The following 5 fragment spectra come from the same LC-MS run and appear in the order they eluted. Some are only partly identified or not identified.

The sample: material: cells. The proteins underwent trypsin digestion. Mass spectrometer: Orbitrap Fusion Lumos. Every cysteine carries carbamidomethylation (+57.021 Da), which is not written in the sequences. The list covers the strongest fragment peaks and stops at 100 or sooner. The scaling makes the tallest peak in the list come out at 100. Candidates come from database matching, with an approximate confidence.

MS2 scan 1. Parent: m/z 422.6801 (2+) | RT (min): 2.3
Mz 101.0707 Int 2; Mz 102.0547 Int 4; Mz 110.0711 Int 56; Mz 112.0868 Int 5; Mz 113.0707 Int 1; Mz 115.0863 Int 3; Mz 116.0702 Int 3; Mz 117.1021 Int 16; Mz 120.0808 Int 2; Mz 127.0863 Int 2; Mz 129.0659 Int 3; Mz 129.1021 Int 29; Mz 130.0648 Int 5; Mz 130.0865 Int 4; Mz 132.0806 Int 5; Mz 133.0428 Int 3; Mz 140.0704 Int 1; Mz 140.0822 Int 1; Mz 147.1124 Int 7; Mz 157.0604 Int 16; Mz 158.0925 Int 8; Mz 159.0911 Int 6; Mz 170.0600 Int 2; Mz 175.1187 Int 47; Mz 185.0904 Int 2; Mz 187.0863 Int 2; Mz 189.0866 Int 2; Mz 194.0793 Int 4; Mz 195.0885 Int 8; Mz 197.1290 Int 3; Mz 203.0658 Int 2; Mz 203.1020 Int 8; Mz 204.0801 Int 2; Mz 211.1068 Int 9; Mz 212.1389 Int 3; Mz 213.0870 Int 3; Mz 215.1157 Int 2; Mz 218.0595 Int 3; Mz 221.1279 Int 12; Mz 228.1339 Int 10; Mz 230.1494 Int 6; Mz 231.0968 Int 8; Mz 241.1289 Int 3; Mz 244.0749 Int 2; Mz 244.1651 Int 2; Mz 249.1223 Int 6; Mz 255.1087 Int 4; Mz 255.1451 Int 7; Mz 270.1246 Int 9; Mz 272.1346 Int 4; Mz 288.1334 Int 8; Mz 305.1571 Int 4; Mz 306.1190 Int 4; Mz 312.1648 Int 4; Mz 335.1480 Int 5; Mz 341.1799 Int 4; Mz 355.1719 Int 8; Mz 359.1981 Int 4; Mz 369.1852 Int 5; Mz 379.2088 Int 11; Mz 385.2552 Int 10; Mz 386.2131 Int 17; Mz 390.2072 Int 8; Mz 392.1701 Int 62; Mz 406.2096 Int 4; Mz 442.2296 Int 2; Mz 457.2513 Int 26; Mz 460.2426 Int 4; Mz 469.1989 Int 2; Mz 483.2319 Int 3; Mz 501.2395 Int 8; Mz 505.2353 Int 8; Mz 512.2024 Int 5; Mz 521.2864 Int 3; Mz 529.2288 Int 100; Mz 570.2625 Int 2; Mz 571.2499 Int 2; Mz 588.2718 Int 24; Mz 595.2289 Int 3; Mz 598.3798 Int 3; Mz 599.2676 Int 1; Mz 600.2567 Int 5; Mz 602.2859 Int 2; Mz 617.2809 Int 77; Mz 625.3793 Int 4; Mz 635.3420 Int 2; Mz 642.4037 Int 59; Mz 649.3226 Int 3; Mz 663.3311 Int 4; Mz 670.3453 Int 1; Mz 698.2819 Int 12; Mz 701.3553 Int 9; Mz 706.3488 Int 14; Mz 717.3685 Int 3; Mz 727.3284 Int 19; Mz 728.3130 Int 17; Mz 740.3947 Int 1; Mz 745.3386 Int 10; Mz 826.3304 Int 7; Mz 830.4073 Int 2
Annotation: nothing assigned
Plausible peptides: none found

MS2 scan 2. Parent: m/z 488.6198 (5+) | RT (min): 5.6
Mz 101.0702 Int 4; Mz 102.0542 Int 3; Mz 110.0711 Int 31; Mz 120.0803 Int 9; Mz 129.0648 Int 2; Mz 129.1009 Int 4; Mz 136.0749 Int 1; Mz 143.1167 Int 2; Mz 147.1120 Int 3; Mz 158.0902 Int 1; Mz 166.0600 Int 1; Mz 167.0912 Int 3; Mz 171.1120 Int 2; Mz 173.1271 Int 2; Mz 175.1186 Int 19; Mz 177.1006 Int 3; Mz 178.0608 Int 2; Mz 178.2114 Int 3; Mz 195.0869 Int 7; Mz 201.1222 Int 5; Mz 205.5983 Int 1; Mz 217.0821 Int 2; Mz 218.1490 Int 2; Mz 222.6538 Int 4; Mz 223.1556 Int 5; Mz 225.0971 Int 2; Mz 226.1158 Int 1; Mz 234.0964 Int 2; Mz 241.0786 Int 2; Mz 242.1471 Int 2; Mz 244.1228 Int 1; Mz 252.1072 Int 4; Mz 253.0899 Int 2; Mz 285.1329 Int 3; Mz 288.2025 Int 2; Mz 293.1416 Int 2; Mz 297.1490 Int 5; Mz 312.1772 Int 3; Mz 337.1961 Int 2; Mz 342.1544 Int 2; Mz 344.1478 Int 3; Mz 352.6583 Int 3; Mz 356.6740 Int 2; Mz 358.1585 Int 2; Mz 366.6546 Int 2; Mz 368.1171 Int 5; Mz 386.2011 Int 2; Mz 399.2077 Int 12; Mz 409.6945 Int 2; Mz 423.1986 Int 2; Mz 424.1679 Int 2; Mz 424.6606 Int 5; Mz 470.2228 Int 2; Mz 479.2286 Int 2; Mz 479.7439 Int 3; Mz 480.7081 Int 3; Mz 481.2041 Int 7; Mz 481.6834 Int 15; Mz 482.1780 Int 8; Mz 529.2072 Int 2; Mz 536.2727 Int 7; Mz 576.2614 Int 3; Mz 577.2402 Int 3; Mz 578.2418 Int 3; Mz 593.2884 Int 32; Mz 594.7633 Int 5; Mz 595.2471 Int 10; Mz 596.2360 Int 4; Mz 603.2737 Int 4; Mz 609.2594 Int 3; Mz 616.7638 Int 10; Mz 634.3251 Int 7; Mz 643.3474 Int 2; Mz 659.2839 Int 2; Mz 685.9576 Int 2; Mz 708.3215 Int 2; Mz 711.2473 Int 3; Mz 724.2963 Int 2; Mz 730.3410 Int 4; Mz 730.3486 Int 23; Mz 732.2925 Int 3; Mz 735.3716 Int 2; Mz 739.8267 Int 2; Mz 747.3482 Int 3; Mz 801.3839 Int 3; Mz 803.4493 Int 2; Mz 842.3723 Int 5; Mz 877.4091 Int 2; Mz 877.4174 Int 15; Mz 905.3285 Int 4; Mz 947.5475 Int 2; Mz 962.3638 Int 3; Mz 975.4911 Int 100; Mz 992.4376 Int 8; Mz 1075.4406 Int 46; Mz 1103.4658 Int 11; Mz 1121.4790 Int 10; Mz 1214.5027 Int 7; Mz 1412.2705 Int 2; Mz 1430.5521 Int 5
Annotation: nothing assigned
Plausible peptides: unknown

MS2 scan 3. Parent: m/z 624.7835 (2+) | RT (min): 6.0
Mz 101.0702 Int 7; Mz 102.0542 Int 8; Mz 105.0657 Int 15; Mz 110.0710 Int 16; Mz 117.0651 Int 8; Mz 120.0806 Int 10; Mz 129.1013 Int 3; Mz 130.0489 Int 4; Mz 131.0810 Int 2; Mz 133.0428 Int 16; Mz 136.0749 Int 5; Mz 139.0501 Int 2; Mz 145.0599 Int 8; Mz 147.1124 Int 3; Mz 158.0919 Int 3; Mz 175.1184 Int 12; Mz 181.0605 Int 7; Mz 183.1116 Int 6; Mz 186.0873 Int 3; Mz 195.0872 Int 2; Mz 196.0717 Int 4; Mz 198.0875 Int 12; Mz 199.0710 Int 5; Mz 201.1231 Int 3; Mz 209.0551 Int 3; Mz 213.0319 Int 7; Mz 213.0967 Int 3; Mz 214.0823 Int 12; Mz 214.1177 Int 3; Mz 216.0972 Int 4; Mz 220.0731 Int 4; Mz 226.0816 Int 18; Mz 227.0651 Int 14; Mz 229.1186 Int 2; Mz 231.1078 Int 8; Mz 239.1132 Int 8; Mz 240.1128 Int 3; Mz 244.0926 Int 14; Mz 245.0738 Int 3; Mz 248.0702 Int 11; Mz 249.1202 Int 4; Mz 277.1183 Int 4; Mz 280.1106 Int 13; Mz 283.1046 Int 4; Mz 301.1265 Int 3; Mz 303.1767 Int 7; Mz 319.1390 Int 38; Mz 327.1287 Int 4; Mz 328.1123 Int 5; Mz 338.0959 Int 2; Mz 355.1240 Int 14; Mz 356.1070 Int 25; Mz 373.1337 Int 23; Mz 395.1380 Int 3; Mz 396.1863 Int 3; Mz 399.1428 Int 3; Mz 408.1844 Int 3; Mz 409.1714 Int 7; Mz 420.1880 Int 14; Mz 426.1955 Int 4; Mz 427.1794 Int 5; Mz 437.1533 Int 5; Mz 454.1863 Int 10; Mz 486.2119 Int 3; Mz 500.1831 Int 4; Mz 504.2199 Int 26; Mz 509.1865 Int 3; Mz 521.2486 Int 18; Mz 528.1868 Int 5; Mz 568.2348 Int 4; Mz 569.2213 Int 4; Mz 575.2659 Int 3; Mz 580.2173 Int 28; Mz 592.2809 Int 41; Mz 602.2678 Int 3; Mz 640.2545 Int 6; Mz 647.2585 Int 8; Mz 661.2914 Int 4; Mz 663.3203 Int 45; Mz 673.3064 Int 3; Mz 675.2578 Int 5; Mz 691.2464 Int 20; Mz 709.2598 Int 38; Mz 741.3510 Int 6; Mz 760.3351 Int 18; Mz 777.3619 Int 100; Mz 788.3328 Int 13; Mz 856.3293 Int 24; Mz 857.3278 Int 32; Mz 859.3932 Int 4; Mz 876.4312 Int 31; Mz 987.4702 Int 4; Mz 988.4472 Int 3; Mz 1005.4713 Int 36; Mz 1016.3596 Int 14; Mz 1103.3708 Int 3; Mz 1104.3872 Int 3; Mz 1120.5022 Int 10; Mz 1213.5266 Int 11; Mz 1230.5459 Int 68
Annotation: nothing assigned
Plausible peptides: not identified

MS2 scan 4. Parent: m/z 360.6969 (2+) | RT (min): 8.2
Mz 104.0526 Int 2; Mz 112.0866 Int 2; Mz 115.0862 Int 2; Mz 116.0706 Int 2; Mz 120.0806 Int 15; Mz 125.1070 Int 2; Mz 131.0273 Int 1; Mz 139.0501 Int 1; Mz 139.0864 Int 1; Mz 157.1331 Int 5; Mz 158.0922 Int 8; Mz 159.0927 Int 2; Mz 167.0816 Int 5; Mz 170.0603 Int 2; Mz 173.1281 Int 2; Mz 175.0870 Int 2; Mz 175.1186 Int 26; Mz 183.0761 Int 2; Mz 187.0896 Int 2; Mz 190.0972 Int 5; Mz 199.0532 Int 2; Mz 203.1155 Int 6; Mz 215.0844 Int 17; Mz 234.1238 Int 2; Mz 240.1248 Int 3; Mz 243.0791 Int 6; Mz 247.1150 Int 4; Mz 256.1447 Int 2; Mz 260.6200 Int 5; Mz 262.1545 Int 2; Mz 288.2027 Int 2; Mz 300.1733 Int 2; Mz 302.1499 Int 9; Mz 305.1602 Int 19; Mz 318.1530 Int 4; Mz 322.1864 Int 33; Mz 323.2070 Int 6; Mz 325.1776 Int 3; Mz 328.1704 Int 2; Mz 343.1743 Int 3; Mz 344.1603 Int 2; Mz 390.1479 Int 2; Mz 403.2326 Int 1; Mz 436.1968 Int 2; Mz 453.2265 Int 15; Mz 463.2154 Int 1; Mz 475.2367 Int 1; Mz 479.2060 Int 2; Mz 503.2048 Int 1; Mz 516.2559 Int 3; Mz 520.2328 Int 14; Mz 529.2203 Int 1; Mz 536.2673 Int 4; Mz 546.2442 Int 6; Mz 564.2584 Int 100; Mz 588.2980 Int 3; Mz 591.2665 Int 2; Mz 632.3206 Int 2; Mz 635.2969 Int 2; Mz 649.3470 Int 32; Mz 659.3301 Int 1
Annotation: nothing assigned
Plausible peptides: no peptide assigned

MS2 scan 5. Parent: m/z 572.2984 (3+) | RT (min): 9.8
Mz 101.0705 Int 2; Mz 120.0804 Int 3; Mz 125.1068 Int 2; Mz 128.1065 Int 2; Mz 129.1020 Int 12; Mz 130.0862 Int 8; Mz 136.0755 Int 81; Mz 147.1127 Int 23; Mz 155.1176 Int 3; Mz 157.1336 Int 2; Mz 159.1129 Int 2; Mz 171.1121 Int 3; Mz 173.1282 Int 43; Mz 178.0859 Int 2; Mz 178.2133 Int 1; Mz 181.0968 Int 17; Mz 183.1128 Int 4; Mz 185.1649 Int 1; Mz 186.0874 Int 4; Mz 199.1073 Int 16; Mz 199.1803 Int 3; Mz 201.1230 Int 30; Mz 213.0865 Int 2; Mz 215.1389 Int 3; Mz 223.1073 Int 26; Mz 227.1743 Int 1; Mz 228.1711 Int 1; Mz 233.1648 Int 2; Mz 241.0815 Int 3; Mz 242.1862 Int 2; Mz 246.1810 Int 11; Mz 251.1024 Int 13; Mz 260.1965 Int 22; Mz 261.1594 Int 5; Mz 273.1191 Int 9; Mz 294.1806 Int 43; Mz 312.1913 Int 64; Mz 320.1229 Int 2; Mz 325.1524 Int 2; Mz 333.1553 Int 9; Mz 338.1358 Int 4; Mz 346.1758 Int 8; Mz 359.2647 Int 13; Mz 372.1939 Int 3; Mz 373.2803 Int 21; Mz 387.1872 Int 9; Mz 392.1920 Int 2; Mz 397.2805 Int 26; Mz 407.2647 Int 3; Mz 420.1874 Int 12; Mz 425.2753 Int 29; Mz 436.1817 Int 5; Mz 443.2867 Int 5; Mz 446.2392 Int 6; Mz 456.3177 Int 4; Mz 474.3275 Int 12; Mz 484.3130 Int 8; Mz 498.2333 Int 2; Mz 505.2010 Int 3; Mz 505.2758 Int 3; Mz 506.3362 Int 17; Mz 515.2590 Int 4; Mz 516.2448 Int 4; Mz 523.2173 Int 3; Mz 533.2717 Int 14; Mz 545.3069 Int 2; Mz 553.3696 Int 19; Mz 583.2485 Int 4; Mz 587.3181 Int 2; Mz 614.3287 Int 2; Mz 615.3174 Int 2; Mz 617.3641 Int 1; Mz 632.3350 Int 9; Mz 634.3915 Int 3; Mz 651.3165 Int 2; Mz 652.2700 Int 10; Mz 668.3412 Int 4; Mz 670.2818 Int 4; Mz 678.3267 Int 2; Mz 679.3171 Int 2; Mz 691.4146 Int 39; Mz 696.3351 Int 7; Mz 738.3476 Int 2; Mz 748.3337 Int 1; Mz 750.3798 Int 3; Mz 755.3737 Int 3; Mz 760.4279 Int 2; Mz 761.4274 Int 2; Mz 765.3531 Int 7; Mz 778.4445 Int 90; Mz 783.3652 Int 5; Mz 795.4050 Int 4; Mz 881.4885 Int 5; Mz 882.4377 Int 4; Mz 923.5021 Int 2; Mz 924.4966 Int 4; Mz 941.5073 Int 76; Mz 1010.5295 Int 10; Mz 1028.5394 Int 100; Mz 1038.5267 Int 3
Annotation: nothing assigned
Plausible peptides: no peptide assigned